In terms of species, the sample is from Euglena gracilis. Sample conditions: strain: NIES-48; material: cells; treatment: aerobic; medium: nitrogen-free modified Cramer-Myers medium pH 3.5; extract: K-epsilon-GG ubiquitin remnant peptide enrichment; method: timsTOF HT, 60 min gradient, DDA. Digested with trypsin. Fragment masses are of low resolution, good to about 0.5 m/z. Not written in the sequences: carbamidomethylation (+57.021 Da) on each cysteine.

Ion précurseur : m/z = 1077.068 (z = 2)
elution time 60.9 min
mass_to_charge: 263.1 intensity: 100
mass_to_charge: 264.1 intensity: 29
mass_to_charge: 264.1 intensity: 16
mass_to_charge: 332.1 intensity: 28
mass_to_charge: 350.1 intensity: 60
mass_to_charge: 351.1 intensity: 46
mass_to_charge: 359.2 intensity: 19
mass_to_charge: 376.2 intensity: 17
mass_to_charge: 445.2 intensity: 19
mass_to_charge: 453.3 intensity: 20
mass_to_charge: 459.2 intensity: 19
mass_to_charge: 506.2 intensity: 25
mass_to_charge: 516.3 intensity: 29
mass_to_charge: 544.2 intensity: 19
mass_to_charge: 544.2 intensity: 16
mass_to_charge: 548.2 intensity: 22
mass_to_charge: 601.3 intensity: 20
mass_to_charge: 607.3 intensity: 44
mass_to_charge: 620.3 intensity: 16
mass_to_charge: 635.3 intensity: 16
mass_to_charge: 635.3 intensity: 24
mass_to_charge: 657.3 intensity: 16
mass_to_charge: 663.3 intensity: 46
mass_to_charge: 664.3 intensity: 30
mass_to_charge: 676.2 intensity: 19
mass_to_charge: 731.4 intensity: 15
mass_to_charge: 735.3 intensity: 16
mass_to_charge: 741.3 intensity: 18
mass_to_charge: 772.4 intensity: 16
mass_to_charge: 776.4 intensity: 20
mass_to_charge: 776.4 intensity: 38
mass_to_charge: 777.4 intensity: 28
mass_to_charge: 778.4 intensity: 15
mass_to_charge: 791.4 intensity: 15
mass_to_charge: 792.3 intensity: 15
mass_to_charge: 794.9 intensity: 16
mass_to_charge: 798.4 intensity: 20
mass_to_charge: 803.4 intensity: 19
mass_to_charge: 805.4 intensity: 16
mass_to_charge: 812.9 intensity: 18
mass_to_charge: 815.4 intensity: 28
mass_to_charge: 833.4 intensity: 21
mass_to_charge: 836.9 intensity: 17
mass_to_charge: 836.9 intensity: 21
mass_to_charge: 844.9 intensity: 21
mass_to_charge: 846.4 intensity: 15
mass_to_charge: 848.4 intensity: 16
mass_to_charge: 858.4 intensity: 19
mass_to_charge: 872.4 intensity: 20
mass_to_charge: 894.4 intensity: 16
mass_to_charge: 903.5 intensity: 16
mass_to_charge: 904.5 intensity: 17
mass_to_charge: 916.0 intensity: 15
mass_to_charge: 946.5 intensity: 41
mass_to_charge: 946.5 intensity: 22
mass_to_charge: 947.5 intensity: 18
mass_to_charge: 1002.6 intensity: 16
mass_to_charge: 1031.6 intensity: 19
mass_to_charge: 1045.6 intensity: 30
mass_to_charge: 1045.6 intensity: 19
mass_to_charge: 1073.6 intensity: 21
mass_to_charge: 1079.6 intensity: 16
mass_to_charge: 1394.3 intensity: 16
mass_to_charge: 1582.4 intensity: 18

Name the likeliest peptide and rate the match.
LAM(ox)IAFLGLVSQANTTGVSPF
P(correct): 99%

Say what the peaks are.
- 263.1: y2
- 332.1: b3
- 350.1: y3
- 445.2: b4
- 506.2: y5
- 516.3: b5
- 607.3: y6
- 635.3: a6
- 663.3: b6
- 776.4: b7
- 805.4: a8
- 815.4: b8-H2O
- 833.4: b8
- 946.5: b9
- 1045.6: b10

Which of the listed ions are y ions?
y2, y3, y5 and y6.

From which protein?
Chloroplast light-harvesting complex I protein (Lhca10, A8HPE4), residues 28 to 48 (not unique: other genes encoding it, 1).

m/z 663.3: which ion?
You are looking at b6 at m/z 663.3, which corresponds to the first 6 residues (LAMIAF), charge 1+.

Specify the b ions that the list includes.
b3, b4, b5, b6, b7, b8, b9 and b10.